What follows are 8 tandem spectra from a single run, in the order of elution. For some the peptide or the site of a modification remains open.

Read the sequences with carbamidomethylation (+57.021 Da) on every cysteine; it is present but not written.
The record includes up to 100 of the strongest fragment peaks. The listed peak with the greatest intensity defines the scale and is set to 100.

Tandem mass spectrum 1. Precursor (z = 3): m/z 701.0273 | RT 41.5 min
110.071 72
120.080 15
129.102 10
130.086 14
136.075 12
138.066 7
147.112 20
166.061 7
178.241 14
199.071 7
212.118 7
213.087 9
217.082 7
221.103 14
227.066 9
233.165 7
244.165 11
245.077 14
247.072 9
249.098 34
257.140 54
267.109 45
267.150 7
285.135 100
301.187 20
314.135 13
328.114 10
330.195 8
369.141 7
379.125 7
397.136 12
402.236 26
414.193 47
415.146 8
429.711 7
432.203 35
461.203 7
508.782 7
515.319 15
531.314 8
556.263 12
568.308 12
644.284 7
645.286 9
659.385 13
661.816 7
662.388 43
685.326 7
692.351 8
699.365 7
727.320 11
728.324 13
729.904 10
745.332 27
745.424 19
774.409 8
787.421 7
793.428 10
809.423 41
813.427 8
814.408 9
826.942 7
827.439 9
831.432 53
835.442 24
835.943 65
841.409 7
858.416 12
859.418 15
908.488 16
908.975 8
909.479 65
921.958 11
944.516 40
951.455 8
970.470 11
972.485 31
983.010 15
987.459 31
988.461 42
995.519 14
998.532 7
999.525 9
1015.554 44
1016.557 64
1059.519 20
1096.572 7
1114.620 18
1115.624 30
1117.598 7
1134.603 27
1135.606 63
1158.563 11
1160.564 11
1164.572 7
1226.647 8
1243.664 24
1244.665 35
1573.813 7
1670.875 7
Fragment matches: y1 = 147.112; y5 = 659.385; y5^2+ = 330.195; y6 = 774.409; y7 = 831.432; y8 = 944.516; y9 = 1015.554; y10 = 1114.620; y11 = 1243.664; y15^2+ = 835.442; y16^2+ = 908.975; b2 = 285.135; b3 = 432.203; b5 = 644.284; b6 = 745.332; b7 = 858.416; b7^2+ = 429.711; b8 = 987.459; y1-H2O = 129.102; y1-NH3 = 130.086; y7-H2O = 813.427; y7-NH3 = 814.408; y9-NH3 = 998.532; y11-NH3 = 1226.647; b3-H2O = 414.193; b6-H2O = 727.320; a2 = 257.140; internal PDT = 314.135; internal FPDT = 461.203; internal PDTIE = 556.263; imm H = 110.071; imm F = 120.080; y11 isotope = 1244.665
Plausible peptides:
1. HFFPDTIEVAIGDRENIK [0.99]
Mods: none
Mass error: -1.9 ppm

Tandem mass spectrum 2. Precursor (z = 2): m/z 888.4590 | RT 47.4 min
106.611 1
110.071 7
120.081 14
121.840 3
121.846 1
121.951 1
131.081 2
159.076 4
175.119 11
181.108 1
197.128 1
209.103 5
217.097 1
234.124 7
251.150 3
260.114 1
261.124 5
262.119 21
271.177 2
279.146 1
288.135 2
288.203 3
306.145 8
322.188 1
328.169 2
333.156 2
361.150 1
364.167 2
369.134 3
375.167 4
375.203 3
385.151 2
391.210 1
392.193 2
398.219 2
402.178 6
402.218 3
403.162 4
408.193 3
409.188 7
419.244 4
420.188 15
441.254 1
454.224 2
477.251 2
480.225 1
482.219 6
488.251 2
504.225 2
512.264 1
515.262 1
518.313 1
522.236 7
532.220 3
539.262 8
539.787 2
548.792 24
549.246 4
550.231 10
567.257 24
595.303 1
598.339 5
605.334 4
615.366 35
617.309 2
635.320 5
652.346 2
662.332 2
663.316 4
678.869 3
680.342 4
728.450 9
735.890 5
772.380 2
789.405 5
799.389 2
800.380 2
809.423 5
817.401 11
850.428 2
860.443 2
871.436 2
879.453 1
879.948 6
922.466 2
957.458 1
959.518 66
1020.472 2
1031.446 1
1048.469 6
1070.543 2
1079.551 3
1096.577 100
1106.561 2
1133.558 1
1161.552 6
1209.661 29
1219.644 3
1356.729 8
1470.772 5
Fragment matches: y1 = 175.119; y2 = 288.203; y3 = 419.244; y4 = 518.313; y5 = 615.366; y6 = 728.450; y8 = 959.518; y9 = 1096.577; y9^2+ = 548.792; y10 = 1209.661; y10^2+ = 605.334; y11 = 1356.729; y11^2+ = 678.869; y12 = 1470.772; y12^2+ = 735.890; y13^2+ = 809.423; b2 = 159.076; b3 = 306.145; b4 = 420.188; b5 = 567.257; b6 = 680.342; b7 = 817.401; b9 = 1048.469; b10 = 1161.552; y2-NH3 = 271.177; y3-NH3 = 402.218; y5-NH3 = 598.339; y9-NH3 = 1079.551; b3-H2O = 288.135; b4-H2O = 402.178; b4-NH3 = 403.162; b5-H2O = 549.246; b5-NH3 = 550.231; b6-H2O = 662.332; b6-NH3 = 663.316; b7-H2O = 799.389; b7-NH3 = 800.380; b9-NH3 = 1031.446; a2 = 131.081; a4 = 392.193; a5 = 539.262; a6 = 652.346; a7 = 789.405; a9 = 1020.472; a10 = 1133.558; p-H2O^2+ = 879.453; p-NH3^2+ = 879.948; internal HA-CO = 181.108; internal PV = 197.128; internal HA = 209.103; internal FN-CO = 234.124; internal IH = 251.150; internal FN = 262.119; internal IHA = 322.188; internal PVM = 328.169; internal AFN = 333.156; internal HAC = 369.134; internal NFI = 375.203; internal FIH = 398.219; internal FNF = 409.188; internal IPVM = 441.254; internal AFNF = 480.225; internal IHAC = 482.219; internal NFIH = 512.264; imm H = 110.071; imm F = 120.081
Plausible peptides:
1. SAFNFIHACIPVMLR [0.99]
Mods: only the fixed ones
Mass error: +1.3 ppm

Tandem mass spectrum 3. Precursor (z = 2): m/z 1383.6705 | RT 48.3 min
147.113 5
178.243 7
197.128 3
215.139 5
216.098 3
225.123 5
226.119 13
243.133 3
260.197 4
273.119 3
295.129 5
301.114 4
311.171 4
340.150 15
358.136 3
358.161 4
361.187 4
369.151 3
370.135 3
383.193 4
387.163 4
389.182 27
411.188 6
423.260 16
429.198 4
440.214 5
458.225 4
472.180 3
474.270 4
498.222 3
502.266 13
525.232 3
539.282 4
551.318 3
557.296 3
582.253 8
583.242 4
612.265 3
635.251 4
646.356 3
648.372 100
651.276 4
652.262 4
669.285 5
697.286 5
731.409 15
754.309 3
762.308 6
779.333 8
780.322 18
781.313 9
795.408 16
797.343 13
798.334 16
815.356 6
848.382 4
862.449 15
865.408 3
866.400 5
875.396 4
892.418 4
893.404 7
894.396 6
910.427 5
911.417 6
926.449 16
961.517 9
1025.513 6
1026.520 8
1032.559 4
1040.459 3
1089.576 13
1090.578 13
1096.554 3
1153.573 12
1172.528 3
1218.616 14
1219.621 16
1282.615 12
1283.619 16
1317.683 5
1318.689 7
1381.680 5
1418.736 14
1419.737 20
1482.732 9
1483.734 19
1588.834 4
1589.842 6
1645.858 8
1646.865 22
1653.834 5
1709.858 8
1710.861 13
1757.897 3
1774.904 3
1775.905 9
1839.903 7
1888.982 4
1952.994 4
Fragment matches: y1 = 147.113; y2 = 260.197; y3 = 423.260; y4 = 551.318; y5 = 648.372; y6 = 795.408; y7 = 926.449; y8 = 1025.513; y9 = 1096.554; y10 = 1153.573; y11 = 1282.615; y12 = 1381.680; y13 = 1482.732; y16 = 1709.858; b2 = 243.133; b3 = 358.161; b4 = 429.198; b8 = 815.356; y6-CH4SO = 731.409; y7-CH4SO = 862.449; y8-CH4SO = 961.517; y9-CH4SO = 1032.559; y10-CH4SO = 1089.576; y11-CH4SO = 1218.616; y12-CH4SO = 1317.683; y13-CH4SO = 1418.736; y15-CH4SO = 1588.834; y16-CH4SO = 1645.858; y17-CH4SO = 1774.904; b2-H2O = 225.123; b3-H2O = 340.150; b4-H2O = 411.188; b5-H2O = 525.232; b6-H2O = 582.253; b8-H2O = 797.343; b9-H2O = 910.427; b9-NH3 = 911.417; b10-NH3 = 1040.459; a2 = 215.139; internal GNT = 273.119; internal DAN = 301.114; internal DANG = 358.136; internal NGNT = 387.163; internal PQY = 389.182; internal NTLE = 458.225; internal PQYI = 502.266; y10-CH4SO isotope = 1090.578; y11-CH4SO isotope = 1219.621; y11 isotope = 1283.619; y12-CH4SO isotope = 1318.689; y13-CH4SO isotope = 1419.737; y15-CH4SO isotope = 1589.842; y16 isotope = 1710.861
Plausible peptides:
1. ELDANGNTLEGGITVEGAVMM(ox)PQYIK [0.98]
Mods: oxidation on M21
Mass error: +0.5 ppm

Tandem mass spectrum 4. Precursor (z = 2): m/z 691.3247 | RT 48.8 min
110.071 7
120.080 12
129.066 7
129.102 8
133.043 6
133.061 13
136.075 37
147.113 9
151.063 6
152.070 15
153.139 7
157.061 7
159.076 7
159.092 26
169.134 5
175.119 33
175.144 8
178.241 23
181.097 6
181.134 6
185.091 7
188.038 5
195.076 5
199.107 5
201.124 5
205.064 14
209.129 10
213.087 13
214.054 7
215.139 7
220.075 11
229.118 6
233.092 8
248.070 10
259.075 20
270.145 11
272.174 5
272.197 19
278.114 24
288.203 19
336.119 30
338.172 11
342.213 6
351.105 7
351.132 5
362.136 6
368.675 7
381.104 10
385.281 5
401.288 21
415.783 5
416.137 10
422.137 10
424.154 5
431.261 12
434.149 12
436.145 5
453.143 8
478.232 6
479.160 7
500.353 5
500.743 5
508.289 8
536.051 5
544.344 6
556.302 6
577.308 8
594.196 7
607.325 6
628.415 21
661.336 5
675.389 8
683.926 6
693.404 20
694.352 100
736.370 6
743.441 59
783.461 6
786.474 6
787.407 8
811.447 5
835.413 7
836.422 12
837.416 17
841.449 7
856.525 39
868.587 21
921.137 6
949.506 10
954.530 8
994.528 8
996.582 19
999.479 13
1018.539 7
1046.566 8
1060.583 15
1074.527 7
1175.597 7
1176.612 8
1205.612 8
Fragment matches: y1 = 147.113; y4 = 431.261; y5 = 544.344; y6 = 675.389; y7 = 835.413; b2 = 248.070; b3 = 434.149; y1-H2O = 129.102; b3-H2O = 416.137; a1 = 133.043; a2 = 220.075; imm W = 159.092
Plausible peptides:
1. CSWLCMIGNLK [0.90]
Mods: only the fixed ones
Mass error: -0.3 ppm

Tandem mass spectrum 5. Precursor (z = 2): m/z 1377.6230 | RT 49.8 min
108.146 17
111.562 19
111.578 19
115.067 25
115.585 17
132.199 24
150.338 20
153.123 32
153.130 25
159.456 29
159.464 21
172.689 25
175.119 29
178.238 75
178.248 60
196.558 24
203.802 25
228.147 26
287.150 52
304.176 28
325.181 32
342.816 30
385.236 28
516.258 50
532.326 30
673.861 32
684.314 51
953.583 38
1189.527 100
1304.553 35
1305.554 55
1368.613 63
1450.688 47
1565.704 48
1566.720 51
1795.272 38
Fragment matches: y1 = 175.119; y5 = 684.314; y9 = 1189.527; y10 = 1304.553; b2 = 304.176; b4 = 516.258; b12 = 1450.688; b13 = 1565.704; b2-NH3 = 287.150; p-H2O^2+ = 1368.613; y10 isotope = 1305.554; b13 isotope = 1566.720
Plausible peptides:
1. FRPDTEFLESLDDTQFENMTYR [0.90]
Mods: none
Mass error: +1.3 ppm

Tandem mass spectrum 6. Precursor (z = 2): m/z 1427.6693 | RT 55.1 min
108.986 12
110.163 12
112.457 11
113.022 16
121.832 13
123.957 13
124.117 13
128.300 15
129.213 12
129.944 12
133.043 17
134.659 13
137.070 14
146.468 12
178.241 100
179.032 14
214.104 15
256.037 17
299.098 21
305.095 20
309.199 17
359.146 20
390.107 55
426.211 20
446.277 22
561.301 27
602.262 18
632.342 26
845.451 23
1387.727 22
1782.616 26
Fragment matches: y3 = 446.277; y4 = 561.301; y5 = 632.342; y7 = 845.451; y12 = 1387.727; b3 = 390.107; b5 = 602.262; imm C(cam) = 133.043
Plausible peptides:
1. DNCLVDQEFQFAEGDKINVADWLK [0.90]
Mods: only the fixed ones
Mass error: -1.4 ppm

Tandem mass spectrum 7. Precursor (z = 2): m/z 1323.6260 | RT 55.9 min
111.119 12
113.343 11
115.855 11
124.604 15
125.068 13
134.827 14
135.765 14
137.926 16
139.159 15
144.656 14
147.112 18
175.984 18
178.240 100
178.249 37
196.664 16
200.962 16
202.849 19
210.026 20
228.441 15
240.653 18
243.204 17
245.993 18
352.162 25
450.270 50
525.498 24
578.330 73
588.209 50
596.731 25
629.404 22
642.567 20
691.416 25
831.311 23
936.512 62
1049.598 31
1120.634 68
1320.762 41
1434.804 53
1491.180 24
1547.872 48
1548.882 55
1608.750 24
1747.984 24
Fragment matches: y1 = 147.112; y4 = 450.270; y6 = 578.330; y7 = 691.416; y10 = 936.512; y11 = 1049.598; y12 = 1120.634; y14 = 1320.762; y15 = 1434.804; y16 = 1547.872; y16 isotope = 1548.882
Plausible peptides:
1. GDQMGMCATM(ox)INSLALSSALGAFGVK [0.30]
2. GDQM(ox)GMCATMINSLALSSALGAFGVK [0.30]
3. GDQMGM(ox)CATMINSLALSSALGAFGVK [0.25]
The peaks do not settle the modification site.

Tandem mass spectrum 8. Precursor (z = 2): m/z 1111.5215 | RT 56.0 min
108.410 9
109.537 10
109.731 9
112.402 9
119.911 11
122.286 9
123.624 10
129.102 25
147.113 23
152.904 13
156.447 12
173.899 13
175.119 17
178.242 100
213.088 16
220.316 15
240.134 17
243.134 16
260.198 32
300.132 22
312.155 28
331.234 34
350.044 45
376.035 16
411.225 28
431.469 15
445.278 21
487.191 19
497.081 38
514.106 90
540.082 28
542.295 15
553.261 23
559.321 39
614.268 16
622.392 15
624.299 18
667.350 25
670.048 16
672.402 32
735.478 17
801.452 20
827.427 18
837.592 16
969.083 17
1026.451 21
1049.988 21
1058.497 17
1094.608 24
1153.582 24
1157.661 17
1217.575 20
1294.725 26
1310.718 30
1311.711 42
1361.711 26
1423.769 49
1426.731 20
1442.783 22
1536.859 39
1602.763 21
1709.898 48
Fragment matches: nothing assigned
Plausible peptides: no reliable match

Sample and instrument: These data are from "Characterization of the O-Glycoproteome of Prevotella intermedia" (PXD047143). The specimen is from Prevotella intermedia ATCC 25611 = DSM 20706. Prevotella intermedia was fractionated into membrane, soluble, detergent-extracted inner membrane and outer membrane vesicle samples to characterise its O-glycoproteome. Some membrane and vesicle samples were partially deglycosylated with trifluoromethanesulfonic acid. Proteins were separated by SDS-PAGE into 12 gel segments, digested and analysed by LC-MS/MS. Sample details: strain: ATCC 25611. The protease used was trypsin. Precursors were fragmented using HCD; instrument: Orbitrap Fusion Lumos.